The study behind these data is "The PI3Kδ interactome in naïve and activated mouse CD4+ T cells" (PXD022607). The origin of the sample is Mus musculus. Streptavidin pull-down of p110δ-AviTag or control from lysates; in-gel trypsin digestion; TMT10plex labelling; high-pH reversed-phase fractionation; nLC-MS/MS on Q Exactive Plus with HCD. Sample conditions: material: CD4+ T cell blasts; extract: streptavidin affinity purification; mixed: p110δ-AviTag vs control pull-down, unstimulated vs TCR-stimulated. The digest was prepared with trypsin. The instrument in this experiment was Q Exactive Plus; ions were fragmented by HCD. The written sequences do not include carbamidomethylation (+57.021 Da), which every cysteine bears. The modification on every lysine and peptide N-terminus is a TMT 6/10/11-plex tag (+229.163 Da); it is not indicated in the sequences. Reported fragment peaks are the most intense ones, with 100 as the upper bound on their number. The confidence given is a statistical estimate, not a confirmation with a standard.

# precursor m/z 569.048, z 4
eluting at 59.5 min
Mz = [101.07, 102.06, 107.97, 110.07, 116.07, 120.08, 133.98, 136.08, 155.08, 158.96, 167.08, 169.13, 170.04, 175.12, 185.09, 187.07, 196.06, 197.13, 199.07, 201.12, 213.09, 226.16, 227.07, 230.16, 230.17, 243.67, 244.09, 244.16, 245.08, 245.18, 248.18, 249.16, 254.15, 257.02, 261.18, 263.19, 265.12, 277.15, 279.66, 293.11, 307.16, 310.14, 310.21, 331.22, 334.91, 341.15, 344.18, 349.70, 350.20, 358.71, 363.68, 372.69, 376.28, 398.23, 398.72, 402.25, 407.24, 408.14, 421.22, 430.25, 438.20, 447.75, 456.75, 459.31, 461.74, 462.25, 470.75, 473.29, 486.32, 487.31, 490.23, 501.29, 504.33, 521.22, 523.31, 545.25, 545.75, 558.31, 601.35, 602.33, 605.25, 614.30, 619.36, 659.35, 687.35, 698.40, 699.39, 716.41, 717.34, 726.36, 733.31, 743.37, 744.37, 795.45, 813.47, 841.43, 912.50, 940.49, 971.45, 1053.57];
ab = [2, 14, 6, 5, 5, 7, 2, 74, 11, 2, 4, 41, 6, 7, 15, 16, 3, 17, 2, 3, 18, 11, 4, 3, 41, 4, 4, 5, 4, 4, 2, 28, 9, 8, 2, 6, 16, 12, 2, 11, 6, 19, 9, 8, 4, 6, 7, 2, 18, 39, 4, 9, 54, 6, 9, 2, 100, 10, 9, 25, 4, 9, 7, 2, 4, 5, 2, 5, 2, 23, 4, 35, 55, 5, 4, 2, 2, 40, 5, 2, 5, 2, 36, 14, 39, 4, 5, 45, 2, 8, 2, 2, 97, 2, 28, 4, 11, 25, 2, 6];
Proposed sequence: EAAGEGPVLYEDPPDQK, firm, 99%
Mods: only the fixed ones
Formula: C95[13C]8H159N21[15N]2O34
Cleavages seen: 13 of 16
From protein: DNA repair nuclease/redox regulator APEX1 (Apex1, P28352)
Protein's organism: Mus musculus
Observed mass: 2272.163 Da
Residues whose order the peaks leave open: E1-A2, Y10-D12
Annotation: 101.07 immonium Q; 102.06 immonium E; 136.08 immonium Y; 155.08 int. GP; 169.13 int. PV-CO; 185.09 int. DP-CO; 187.07 int. GE; 197.13 int. PV; 213.09 int. DP; 227.07 int. ED-H2O; 230.17 cleaved tag; 244.09 int. DQ; 244.16 y2-NH3++; 245.08 int. ED; 249.16 int. LY-CO; 254.15 int. GPV; 265.12 int. YE-CO; 277.15 int. LY; 293.11 int. YE; 310.14 int. DPP; 310.21 int. PVL; 331.22 a1+; 341.15 int. PDQ; 349.70 y4-H2O++; 350.20 y4-NH3++; 358.71 y4++; 376.28 y1+; 398.23 y5-H2O++; 398.72 y5-NH3++; 402.25 a2+; 407.24 y5++; 408.14 int. YED; 430.25 b2+; 438.20 int. PPDQ; 473.29 a3+; 486.32 y2-H2O+; 487.31 y2-NH3+; 501.29 b3+; 504.33 y2+; 521.22 int. LYED; 558.31 b4+; 601.35 y3-H2O+; 602.33 y3-NH3+; 619.36 y3+; 659.35 a5+; 687.35 b5+; 698.40 y4-H2O+; 699.39 y4-NH3+; 716.41 y4+; 717.34 int. PVLYED; 726.36 b6-H2O+; 744.37 b6+; 795.45 y5-H2O+; 813.47 y5+; 841.43 b7+; 912.50 a8+; 940.49 b8+; 1053.57 b9+